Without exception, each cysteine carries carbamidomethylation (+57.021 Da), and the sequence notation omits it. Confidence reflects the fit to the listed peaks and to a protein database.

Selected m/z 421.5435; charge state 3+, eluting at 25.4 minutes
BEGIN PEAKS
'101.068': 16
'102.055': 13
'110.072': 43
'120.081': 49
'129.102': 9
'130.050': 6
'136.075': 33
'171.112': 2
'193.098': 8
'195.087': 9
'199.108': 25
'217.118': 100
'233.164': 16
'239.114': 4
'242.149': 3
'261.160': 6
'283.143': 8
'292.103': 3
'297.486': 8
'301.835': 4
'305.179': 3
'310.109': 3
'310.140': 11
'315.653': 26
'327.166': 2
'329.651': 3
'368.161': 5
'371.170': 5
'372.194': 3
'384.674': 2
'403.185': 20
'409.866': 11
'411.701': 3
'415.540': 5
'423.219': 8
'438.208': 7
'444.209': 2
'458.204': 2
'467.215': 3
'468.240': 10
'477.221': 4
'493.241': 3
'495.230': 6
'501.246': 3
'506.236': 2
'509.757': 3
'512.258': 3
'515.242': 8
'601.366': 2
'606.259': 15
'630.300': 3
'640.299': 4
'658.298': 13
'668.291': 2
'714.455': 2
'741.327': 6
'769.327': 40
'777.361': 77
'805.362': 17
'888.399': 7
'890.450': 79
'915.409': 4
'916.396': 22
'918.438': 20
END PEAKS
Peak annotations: y2 +PT 217.118, b2 +HG 195.087, b4 +DK 438.208, b5 +G 495.230, b6 +Y 658.298, b6++ 329.651, b7 +F 805.362, b7++ 403.185, b8 +I 918.438, y1-H2O 102.055, y2-H2O 199.108, y3-H2O 327.166, b3-H2O 292.103, b5-H2O 477.221, b5-H2O++ 239.114, b9-NH3++ 515.242, a6 630.300, a7 777.361, a8 890.450, prec-H2O+++ 415.540, int. FI-CO 233.164, int. IQ 242.149, int. FI 261.160, int. GYF 368.161, imm. H 110.072, imm. F 120.081, imm. Y 136.075
Rank 1: HGDKGYFIQPT (99%)
Modified residues: none
Monoisotopic mass: 1261.6091 Da
Error: -0.4 ppm
Intensity explained: 68%
Cleavages seen: 7 of 10
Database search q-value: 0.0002
Source protein: Aldehyde dehydrogenase (SMACR_08869, A0A8S8ZEQ2)
Residues: 372-382
Species: Sordaria macrospora
Stretches of unproven order: H1-G2, D3-K4, P10-T11

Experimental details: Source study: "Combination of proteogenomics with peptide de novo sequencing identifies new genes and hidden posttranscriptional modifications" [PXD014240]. organism=Sordaria macrospora. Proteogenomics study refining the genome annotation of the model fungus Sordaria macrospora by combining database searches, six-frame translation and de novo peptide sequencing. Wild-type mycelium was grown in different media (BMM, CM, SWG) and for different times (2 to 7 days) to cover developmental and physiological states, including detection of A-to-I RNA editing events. Sample conditions: strain: R19027 (wild type); genotype: wild type; genome: PRJNA391581; material: mycelium; time: 7 days; medium: BMM liquid medium; method: trypsin digestion, pH 8. Digestion: trypsin.